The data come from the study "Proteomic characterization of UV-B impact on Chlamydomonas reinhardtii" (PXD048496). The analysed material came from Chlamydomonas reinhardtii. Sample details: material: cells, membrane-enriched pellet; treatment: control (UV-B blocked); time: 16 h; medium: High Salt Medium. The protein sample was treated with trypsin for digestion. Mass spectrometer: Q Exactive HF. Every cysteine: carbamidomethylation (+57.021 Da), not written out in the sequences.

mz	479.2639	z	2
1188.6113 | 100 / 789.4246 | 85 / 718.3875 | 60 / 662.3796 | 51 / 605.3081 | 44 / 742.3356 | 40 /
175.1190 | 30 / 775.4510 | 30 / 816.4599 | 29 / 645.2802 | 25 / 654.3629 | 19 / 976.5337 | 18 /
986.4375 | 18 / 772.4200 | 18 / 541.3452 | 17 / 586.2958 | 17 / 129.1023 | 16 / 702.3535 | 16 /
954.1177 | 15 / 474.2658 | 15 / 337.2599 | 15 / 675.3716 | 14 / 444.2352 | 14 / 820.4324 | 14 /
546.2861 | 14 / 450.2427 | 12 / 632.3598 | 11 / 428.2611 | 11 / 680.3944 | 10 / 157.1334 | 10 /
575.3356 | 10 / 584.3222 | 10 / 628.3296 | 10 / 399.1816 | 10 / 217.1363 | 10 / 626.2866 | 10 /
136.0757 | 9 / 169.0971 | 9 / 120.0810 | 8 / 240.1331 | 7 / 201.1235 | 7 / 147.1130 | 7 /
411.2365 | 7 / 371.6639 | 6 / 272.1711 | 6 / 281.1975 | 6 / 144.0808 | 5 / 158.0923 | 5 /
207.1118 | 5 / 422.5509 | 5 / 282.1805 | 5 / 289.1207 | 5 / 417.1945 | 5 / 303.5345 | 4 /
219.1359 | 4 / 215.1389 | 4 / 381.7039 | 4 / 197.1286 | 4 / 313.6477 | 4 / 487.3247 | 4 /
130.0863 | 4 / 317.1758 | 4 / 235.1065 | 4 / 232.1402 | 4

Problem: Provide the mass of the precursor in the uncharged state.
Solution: The m/z less the proton mass (1.00728), all multiplied by 2, is 956.513 Da.

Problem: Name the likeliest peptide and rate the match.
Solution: APALMLEGR, confident, 99%

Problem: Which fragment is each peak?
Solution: 789.4246 is y7 | 718.3875 is y6 | 605.3081 is y5 | 175.1190 is y1 | 474.2658 is y4 | 169.0971 is b2 | 240.1331 is b3 | 158.0923 is y1-NH3 | 282.1805 is int PAL | 232.1402 is y2
Probably co-isolated: LMPDREQIAGFR/3 at m/z 478.25, with 450.2427 is y4 | 820.4324 is y7 | 976.5337 is y8 | 1188.6113 is y10